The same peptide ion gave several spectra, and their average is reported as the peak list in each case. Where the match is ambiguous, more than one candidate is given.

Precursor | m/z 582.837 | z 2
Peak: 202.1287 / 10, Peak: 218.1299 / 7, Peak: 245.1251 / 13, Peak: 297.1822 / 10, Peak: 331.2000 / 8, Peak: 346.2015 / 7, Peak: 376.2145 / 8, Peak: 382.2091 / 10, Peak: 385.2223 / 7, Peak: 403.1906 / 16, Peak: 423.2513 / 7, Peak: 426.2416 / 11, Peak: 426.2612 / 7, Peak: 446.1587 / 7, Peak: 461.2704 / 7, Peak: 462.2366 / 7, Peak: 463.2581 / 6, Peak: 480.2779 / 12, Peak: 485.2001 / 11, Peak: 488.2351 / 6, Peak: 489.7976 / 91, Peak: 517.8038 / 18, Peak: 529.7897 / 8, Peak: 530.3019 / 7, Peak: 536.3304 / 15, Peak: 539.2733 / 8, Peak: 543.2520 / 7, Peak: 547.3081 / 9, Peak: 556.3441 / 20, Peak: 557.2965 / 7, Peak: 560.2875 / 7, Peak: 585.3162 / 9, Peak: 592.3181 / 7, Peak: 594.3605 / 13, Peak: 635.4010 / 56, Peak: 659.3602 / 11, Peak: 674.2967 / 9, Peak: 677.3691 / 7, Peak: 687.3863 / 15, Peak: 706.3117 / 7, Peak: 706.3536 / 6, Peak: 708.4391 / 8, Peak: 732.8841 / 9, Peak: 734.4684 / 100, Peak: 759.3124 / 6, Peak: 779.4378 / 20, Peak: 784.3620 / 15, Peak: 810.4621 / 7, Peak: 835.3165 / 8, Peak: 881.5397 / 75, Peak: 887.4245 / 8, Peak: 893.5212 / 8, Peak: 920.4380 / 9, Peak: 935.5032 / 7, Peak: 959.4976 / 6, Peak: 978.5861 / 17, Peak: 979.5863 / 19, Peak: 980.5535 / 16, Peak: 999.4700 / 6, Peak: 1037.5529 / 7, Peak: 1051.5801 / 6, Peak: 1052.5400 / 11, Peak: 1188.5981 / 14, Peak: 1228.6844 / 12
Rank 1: ADPFVVLYLK [secure, 99%]
PTMs: none; Theoretical neutral mass: 1163.6590 Da
What each peak is: internal PF 245.13; internal FVV 346.20; internal VLY 376.21; y_3 423.25; y_8(2+) 489.80; y_4 536.33; y_9(2+) 547.31; internal PFVVL 556.34; y_5 635.40; y_6 734.47; y_7 881.54; y_8 978.59; y_8 13C 979.59

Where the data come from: Biological source: Zea mays. Note that fragmentation was by CID.